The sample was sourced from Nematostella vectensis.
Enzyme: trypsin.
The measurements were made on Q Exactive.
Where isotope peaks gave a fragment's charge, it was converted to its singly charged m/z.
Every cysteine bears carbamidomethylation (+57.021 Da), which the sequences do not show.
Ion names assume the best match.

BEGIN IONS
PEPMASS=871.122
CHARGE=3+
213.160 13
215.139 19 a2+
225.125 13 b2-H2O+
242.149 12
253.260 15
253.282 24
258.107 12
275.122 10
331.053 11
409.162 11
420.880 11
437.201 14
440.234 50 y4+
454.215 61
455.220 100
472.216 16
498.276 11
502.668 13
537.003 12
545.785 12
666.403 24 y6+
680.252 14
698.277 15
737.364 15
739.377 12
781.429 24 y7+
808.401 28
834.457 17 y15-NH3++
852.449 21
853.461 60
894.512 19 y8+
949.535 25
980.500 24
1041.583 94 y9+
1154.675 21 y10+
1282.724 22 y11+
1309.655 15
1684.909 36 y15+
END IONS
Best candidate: ELDDNQVLVMTAQIFLDLLGHAR - 0.90
Mods: none
Chemical formula: C115H187N31O36S
Calculated mass: 2610.3476 Da
Bonds covered: 8 of 22
Species: Nematostella vectensis
Stretches of unproven order: E1-L8, V9-A12, G20-R23